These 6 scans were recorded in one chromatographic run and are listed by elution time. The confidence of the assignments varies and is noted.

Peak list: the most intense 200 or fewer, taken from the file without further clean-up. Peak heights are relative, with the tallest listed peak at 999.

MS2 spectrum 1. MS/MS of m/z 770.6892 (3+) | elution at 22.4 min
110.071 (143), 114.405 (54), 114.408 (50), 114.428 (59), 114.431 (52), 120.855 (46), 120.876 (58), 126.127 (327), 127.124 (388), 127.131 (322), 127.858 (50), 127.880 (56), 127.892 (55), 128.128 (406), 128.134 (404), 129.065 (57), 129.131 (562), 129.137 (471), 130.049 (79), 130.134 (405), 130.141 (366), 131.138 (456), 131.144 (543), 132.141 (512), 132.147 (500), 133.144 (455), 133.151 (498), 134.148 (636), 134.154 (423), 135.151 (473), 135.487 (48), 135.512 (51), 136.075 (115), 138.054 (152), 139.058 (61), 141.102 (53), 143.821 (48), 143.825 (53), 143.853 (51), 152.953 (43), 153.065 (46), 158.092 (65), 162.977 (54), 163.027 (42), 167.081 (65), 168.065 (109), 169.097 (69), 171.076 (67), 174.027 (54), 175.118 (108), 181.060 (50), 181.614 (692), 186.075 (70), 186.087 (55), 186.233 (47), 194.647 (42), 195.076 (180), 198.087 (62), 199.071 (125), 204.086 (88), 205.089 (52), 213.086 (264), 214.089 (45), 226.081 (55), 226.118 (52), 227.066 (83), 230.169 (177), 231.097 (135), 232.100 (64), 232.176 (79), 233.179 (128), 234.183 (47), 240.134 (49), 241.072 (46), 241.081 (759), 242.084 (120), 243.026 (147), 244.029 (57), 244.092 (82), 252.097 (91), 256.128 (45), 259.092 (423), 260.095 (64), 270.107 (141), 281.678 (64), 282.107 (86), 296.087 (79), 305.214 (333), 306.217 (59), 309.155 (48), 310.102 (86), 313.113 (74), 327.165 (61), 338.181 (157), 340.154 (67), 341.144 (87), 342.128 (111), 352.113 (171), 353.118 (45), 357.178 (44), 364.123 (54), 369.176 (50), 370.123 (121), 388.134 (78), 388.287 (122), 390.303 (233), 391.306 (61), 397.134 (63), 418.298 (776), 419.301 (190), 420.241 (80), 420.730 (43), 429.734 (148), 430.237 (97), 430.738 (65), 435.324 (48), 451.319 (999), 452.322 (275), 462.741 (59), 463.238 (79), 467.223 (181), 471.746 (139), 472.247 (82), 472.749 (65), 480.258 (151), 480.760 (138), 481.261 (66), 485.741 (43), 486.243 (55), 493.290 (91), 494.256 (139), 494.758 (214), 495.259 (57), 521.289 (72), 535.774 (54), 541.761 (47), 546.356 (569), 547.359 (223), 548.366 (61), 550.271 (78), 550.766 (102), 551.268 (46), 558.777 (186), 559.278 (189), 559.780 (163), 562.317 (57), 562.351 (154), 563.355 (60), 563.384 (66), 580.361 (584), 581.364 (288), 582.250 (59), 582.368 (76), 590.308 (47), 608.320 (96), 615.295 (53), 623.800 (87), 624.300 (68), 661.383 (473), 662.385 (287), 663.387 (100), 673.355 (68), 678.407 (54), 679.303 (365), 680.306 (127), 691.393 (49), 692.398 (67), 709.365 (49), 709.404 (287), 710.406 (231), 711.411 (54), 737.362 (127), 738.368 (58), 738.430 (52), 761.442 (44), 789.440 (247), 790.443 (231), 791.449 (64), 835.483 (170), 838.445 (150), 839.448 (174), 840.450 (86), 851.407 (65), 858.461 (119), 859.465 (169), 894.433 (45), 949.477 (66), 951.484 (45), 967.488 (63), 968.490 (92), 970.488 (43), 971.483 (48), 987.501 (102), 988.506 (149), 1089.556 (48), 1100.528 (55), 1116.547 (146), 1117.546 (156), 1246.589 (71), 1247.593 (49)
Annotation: no assignments
Suggested sequence: unidentified

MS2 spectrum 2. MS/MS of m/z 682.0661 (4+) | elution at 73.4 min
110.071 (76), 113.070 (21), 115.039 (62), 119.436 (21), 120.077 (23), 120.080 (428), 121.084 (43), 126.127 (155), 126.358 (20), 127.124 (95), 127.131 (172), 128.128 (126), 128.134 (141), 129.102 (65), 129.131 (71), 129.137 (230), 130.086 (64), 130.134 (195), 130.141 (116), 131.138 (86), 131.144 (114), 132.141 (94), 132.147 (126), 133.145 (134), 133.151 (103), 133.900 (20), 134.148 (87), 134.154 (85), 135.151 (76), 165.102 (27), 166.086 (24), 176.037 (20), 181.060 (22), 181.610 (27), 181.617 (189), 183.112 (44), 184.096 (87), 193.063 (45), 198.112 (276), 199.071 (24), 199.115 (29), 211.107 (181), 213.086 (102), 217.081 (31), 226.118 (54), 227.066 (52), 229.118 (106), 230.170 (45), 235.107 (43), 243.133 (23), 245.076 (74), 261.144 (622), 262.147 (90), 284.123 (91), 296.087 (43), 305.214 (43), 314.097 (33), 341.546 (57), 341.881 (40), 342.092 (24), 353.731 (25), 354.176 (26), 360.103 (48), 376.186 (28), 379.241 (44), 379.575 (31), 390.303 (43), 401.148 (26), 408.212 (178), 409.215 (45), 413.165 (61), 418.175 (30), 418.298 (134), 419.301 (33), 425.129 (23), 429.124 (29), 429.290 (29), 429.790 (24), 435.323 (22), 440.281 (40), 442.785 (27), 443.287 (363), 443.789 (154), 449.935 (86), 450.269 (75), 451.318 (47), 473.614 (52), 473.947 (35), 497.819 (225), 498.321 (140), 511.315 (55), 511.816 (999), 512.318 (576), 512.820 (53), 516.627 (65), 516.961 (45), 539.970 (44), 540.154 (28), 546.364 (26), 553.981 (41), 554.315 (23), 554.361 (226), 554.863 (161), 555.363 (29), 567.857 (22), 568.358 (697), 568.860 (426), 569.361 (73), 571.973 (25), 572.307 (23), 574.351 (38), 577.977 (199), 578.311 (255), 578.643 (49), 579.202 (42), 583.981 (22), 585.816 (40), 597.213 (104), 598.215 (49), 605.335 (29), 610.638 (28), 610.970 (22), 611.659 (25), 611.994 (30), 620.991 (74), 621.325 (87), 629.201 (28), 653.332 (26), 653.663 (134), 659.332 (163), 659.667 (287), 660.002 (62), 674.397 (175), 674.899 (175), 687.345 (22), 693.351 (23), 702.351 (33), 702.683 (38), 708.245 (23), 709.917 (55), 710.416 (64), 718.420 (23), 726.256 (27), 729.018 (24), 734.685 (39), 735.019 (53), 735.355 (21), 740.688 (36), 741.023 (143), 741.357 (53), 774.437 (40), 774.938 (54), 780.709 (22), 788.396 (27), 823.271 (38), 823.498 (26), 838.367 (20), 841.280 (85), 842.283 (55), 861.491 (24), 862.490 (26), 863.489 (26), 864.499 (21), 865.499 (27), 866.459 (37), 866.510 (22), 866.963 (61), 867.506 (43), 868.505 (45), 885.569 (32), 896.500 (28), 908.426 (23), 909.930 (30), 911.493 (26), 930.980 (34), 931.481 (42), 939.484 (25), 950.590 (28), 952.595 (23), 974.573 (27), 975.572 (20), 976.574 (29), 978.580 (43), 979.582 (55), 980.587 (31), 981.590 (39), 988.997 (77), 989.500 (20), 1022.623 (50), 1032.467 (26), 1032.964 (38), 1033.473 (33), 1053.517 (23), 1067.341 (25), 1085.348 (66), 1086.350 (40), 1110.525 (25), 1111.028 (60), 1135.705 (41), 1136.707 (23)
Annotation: no assignments
Suggested sequence: unassigned

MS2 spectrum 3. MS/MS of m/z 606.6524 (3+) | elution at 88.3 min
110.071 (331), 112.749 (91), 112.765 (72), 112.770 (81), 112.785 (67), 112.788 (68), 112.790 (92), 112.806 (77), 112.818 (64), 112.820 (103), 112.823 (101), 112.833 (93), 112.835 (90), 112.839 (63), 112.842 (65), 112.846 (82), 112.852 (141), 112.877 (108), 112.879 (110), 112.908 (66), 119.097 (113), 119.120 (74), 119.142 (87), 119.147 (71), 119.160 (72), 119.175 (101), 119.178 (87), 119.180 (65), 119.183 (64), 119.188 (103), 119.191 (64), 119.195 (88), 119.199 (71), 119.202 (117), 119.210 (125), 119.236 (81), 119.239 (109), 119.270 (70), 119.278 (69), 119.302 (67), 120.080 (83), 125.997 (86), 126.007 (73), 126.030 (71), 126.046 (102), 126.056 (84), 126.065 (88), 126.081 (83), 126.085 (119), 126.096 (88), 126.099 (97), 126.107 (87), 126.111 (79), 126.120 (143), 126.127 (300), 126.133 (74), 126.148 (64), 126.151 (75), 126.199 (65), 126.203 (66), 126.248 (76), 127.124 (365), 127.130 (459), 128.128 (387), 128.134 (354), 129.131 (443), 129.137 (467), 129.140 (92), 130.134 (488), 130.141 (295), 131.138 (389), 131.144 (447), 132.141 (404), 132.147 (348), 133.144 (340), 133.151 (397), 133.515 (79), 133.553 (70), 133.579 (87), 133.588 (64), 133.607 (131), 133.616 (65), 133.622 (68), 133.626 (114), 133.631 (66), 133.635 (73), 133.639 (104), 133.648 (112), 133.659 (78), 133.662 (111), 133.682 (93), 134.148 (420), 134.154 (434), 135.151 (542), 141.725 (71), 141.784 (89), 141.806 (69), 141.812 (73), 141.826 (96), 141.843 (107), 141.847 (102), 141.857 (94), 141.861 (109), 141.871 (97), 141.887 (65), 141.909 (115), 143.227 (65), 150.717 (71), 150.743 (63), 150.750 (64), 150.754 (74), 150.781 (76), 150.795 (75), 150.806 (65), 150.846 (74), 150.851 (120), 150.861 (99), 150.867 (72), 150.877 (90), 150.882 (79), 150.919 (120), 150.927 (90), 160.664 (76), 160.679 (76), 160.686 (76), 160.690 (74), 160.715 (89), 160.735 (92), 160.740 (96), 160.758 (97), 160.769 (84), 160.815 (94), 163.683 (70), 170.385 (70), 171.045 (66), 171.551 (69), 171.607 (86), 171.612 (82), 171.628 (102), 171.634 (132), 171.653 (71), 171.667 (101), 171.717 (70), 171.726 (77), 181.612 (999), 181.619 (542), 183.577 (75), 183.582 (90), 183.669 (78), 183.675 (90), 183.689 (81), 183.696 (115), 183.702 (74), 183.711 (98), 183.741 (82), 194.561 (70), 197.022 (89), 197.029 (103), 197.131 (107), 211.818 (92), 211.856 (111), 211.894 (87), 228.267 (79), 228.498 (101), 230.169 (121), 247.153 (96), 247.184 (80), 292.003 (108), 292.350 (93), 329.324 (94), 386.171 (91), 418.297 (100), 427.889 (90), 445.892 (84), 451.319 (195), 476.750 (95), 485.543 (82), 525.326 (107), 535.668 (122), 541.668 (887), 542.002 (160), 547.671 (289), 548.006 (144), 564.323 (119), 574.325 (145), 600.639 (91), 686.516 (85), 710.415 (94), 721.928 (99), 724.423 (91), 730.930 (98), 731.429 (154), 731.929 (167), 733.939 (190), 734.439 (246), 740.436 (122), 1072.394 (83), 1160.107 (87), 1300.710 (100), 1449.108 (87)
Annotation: no assignments
Suggested sequence: no reliable match

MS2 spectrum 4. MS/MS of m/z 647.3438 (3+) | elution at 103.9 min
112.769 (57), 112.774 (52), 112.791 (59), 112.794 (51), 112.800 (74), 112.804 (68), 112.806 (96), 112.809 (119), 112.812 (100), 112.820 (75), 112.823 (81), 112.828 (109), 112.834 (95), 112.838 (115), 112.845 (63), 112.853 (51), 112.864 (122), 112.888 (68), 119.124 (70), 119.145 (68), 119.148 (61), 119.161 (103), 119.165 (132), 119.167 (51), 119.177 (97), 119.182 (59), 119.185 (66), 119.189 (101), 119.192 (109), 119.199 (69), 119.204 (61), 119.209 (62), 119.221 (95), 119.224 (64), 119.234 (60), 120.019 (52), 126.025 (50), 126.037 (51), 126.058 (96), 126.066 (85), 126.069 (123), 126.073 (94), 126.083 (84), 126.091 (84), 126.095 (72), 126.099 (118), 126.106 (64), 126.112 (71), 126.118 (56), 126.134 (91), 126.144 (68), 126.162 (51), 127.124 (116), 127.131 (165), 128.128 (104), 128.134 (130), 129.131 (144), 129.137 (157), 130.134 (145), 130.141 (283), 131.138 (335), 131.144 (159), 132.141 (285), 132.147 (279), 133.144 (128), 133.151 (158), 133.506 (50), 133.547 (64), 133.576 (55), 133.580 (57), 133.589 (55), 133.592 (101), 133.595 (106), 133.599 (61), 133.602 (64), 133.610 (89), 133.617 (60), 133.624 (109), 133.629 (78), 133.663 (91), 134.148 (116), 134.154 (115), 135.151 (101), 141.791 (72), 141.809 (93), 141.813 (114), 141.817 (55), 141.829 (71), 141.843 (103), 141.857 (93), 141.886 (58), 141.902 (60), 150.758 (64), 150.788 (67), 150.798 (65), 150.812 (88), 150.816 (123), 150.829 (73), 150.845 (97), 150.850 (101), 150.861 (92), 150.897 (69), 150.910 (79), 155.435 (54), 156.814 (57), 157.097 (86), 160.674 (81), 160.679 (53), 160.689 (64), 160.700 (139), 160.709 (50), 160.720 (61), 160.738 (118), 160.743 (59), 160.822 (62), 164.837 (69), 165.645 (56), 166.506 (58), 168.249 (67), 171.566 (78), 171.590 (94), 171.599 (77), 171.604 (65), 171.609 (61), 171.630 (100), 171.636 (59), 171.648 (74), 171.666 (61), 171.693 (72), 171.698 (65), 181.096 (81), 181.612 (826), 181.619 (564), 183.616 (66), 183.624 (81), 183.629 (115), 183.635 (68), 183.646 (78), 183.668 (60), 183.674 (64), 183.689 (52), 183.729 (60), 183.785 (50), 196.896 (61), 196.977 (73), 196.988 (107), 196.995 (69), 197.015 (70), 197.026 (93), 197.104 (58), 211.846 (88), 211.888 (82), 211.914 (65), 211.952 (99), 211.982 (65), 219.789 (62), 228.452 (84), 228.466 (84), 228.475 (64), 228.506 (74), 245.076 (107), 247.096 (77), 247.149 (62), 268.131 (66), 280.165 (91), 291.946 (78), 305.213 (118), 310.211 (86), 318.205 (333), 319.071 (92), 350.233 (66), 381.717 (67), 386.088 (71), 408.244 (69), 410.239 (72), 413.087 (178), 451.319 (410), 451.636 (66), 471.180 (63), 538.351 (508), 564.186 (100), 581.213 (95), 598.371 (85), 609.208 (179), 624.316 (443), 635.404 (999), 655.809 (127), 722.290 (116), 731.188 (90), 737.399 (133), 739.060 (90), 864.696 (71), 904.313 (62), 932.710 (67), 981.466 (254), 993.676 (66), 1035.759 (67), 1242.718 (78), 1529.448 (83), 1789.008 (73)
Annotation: no assignments
Suggested sequence: none found

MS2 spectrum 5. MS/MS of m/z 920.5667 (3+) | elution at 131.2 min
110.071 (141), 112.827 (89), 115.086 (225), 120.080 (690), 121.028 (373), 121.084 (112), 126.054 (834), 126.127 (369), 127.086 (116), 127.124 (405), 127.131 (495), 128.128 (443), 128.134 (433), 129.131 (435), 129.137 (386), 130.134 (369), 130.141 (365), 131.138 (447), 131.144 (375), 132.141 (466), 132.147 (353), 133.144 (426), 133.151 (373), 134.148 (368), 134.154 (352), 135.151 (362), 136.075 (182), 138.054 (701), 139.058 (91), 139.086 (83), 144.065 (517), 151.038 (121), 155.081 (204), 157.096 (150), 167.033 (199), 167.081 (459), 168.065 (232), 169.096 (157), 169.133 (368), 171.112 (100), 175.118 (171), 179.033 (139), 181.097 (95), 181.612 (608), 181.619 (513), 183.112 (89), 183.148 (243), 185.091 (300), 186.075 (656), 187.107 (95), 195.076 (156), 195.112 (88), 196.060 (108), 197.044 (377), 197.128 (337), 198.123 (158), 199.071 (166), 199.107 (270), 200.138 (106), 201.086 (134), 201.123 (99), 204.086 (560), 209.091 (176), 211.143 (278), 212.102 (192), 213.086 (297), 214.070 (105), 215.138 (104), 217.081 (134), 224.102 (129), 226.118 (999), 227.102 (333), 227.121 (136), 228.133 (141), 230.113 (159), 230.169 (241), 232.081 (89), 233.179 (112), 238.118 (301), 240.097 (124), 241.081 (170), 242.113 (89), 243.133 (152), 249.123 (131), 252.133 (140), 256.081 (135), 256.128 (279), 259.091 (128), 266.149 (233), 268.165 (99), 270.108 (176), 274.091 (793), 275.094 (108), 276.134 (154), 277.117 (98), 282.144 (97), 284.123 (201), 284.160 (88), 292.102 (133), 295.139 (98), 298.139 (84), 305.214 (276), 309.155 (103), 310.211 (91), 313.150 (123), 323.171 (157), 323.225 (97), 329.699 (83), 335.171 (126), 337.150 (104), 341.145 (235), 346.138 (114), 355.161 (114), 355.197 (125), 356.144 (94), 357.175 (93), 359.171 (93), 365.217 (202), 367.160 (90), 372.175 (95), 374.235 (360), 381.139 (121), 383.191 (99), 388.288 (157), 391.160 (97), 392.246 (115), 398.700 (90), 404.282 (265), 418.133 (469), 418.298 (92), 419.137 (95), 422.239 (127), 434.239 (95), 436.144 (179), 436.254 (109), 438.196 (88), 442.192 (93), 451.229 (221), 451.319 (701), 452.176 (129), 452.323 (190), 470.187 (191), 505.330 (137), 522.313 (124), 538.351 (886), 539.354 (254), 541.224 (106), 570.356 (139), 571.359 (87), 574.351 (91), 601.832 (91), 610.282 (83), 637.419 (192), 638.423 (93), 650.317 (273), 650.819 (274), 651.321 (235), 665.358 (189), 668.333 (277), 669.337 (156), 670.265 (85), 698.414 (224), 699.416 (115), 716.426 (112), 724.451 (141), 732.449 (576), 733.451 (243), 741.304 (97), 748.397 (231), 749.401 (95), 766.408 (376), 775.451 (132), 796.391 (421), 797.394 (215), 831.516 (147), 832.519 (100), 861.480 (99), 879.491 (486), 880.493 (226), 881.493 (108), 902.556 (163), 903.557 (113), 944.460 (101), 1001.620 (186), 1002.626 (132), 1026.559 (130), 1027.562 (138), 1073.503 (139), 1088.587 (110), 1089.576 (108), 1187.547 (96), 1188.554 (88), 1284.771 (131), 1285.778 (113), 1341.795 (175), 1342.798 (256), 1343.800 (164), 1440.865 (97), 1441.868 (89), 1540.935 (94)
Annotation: no assignments
Suggested sequence: no confident match

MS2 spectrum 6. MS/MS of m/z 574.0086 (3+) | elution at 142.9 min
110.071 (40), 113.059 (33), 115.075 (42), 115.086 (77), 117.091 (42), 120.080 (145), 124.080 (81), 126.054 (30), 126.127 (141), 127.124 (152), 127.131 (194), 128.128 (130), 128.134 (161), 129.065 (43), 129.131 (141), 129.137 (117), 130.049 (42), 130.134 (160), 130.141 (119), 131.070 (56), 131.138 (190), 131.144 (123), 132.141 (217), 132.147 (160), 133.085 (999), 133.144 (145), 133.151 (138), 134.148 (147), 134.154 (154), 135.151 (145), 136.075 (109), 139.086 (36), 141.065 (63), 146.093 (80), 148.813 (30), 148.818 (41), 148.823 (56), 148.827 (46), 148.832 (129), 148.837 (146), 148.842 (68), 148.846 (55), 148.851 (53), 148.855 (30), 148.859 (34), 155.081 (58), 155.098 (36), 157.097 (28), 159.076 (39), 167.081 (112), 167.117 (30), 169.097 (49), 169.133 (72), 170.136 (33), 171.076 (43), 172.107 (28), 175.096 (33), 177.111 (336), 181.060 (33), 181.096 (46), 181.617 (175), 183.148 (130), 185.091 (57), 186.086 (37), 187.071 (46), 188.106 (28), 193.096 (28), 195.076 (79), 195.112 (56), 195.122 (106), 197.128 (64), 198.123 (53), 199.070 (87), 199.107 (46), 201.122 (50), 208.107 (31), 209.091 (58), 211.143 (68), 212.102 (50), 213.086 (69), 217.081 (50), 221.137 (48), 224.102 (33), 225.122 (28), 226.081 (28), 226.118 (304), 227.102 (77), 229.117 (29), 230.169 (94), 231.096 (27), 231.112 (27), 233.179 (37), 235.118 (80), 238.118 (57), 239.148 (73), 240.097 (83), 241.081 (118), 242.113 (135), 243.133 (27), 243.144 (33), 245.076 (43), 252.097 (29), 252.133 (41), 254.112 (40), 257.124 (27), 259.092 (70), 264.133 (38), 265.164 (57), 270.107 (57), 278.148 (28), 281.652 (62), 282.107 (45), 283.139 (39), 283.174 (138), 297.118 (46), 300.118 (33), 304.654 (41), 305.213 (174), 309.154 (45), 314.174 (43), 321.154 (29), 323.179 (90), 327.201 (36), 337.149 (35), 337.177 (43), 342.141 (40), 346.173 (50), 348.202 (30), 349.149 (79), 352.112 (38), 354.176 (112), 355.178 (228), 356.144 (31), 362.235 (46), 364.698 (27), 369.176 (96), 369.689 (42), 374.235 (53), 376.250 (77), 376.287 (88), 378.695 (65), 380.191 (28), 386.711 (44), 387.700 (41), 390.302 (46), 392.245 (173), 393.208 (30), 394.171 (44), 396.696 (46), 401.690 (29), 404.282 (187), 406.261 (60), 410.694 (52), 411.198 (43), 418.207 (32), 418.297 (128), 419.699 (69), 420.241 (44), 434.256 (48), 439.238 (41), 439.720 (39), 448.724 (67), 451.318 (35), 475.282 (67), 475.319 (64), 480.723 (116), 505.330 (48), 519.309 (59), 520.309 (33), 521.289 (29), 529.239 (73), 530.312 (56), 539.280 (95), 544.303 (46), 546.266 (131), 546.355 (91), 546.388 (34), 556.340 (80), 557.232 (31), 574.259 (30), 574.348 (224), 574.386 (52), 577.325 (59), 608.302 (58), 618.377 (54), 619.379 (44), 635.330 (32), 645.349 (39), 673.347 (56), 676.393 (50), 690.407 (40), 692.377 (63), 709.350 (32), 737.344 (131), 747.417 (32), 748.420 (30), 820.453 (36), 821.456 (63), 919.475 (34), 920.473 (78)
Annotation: no assignments
Suggested sequence: none found

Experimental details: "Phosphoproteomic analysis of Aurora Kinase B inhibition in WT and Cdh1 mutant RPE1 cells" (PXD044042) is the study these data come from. The biological material was derived from Homo sapiens. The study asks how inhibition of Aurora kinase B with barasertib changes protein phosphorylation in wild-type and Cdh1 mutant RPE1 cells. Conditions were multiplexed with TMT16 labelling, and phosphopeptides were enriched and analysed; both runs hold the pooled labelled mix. Urea lysis, reduction/alkylation, LysC/trypsin digestion, TMT16 labelling, pooling, Fe-NTA phosphopeptide enrichment, StageTip desalting; hrMS2 on Orbitrap Eclipse (flow-through fractionated by basic reverse phase for RTS-SPS-MS3). Sample conditions: strain: RPE1; material: cells; tmt mix: wild type and Cdh1 mutant, barasertib and untreated. The proteins underwent trypsin digestion. Mass spectrometer Orbitrap Eclipse, fragmentation HCD.